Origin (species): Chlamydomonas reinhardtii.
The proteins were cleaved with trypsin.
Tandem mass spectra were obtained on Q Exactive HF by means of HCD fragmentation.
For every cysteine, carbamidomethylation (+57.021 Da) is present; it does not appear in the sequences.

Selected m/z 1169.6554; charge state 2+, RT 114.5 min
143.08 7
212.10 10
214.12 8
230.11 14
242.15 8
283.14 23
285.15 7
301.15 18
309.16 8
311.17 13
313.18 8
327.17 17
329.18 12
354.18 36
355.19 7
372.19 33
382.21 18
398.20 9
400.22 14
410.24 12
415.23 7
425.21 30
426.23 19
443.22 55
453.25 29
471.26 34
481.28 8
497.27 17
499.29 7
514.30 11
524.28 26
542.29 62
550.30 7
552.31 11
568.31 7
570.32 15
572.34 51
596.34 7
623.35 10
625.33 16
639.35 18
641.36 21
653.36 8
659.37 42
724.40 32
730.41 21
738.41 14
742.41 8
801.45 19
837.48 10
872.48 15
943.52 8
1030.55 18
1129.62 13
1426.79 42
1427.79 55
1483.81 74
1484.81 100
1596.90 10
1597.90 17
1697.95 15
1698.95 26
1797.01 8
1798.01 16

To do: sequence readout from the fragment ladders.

With m/z 1169.6554 and charge 2+, the precursor has a neutral mass of 2337.296 Da.

y series (read from the C-terminus; start 19.018, water plus a proton):
y ion 572.34: +553.32 = a gap that this step does not resolve
y ion 659.37: +87.03 = S
y ion 730.41: +71.04 = A
y ion 801.45: +71.04 = A
y ion 872.48: +71.03 = A
y ion 943.52: +71.04 = A
y ion 1030.55: +87.03 = S
y ion 1129.62: +99.07 = V
y ion 1426.79: +297.17 = a gap that this step does not resolve
y ion 1483.81: +57.02 = G
y ion 1596.90: +113.09 = L/I
y ion 1697.95: +101.05 = T
y ion 1797.01: +99.06 = V
Last y -> MH+ (whole peptide): 541.29 = a gap that this step does not resolve

b ladder, starting at 1.007 for a proton, read from the N-terminus:
b2 143.08: +142.07 = maybe A + A
b3 214.12: +71.04 = A
b4 301.15: +87.03 = S
b5 372.19: +71.04 = A
b6 443.22: +71.03 = A
b7 542.29: +99.07 = V
b8 641.36: +99.07 = V
b9 742.41: +101.05 = T

Reading, N- to C-terminus: <142.07>ASAAVVTLG<297.17>VSAAAAS<553.32> (unresolved stretches are given as masses). Leu and Ile weigh the same, so both are written L.

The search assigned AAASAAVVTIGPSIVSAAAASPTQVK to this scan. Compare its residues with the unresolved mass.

Gap 142.07 -> AA (142.074)
Gap 297.17 -> PSI (297.169)
Gap 553.32 -> PTQVK (553.322)
Total: 2337.290 Da calculated, 2337.296 Da from the precursor.

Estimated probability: 0.99
Explained peaks: 143.08 b2, 212.10 TQ-H2O internal, 214.12 b3, 230.11 TQ internal, 242.15 AAV internal, 283.14 b4-H2O, 285.15 AAAA internal, 301.15 b4, 309.16 PTQ-H2O internal, 311.17 TQV-H2O internal, 327.17 PTQ internal, 329.18 TQV internal, 354.18 b5-H2O, 372.19 b5, 415.23 a6, 425.21 b6-H2O, 426.23 PTQV internal, 443.22 b6, 514.30 a7, 524.28 b7-H2O, 542.29 b7, 572.34 y5, 623.35 b8-H2O, 641.36 b8, 659.37 y6, 724.40 b9-H2O, 730.41 y7, 742.41 b9, 801.45 y8, 837.48 b10-H2O, 872.48 y9, 943.52 y10, 1030.55 y11, 1129.62 y12, 1426.79 y15, 1427.79 y15 isotope, 1483.81 y16, 1484.81 y16 isotope, 1596.90 y17, 1597.90 y17 isotope, 1697.95 y18, 1698.95 y18 isotope, 1797.01 y19, 1798.01 y19 isotope